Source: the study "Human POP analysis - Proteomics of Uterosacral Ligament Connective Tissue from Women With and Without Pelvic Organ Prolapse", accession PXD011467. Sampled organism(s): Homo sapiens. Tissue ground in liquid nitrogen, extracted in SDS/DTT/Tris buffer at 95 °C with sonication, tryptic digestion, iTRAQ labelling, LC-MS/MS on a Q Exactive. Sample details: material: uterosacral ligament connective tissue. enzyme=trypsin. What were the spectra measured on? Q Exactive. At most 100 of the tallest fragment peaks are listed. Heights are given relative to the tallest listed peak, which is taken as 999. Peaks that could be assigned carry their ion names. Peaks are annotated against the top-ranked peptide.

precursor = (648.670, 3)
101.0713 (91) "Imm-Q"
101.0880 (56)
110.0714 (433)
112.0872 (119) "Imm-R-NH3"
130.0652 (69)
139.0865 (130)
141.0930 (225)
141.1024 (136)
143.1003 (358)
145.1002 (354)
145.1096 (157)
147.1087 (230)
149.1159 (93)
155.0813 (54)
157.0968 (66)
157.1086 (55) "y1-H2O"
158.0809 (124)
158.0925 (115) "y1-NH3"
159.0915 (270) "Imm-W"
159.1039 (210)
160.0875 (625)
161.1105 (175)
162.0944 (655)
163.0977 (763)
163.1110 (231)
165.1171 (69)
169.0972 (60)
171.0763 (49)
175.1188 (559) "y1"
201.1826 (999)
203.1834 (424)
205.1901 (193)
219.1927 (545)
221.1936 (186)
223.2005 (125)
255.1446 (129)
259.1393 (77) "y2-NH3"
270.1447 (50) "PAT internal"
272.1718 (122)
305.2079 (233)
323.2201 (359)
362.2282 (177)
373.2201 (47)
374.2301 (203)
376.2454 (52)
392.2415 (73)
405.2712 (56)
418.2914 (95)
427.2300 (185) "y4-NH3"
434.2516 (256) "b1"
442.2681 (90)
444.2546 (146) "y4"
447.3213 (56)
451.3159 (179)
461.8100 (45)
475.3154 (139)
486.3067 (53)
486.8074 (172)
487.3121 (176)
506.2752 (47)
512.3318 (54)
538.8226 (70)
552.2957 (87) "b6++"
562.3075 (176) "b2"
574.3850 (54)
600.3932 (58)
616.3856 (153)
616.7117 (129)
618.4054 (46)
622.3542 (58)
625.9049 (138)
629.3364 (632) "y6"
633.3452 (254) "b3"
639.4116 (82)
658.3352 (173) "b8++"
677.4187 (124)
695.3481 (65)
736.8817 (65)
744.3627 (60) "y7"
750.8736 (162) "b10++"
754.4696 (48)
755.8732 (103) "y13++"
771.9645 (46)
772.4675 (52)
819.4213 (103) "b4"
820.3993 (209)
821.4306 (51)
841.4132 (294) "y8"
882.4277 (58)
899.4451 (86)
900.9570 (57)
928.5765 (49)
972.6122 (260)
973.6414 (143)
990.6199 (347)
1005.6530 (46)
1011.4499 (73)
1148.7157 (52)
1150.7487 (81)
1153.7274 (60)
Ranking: {"(+304.21)-EQAWQRPDGQPATR": "99%"}
Intensity explained: 23% | Bond coverage: 9 of 13 | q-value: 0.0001 | Observed mass: 1942.988 Da | Residues whose order the peaks leave open: Q5-R6, G9-Q10, P11-T13